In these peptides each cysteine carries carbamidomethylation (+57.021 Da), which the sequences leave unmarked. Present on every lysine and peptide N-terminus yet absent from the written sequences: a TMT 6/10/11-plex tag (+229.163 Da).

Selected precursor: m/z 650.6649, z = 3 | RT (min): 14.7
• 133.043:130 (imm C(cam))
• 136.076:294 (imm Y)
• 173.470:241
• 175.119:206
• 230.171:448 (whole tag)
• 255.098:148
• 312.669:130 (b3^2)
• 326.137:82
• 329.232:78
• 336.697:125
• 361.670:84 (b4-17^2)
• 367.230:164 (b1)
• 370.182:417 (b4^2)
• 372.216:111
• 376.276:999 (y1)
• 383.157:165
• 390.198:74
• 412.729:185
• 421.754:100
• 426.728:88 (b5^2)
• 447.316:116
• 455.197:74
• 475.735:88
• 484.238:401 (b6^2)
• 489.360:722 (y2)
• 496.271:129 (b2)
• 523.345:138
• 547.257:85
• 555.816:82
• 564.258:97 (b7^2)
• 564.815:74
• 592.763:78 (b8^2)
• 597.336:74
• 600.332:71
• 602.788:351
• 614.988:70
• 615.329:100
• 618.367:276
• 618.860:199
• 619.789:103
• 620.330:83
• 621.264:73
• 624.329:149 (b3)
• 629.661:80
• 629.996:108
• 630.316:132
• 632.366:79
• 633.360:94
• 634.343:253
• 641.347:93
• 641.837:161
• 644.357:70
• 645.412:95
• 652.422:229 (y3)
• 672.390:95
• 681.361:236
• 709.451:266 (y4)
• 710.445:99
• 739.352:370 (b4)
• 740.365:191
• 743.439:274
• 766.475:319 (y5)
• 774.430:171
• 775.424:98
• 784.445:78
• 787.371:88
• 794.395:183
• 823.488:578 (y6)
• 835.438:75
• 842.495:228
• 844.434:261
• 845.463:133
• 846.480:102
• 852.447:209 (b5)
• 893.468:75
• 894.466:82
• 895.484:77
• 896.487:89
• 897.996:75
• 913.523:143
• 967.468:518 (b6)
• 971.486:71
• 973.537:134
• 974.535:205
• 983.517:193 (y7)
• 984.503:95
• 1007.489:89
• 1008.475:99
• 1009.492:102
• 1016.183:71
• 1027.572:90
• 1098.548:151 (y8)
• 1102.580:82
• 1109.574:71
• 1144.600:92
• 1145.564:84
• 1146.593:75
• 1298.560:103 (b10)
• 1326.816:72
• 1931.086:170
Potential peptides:
- HEQDLDCGGGYIK 99%
PTMs: only the fixed ones
Chemical formula: C78[13C]8H134N20[15N]2O27S
Precursor error: +0.5 ppm
Share of listed intensity explained: 44%
Bond coverage: 12 of 12
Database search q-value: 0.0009
Neutral mass: 1948.973 Da
Order not fixed by the main ion series: none

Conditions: The biological material was derived from Chlamydomonas reinhardtii. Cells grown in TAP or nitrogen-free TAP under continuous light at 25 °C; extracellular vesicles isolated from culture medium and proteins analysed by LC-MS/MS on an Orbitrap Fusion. Recorded for this sample: material: extracellular vesicles from culture medium. Digestion enzyme: trypsin. Peptides were fragmented with HCD and the spectra were recorded on Orbitrap Fusion.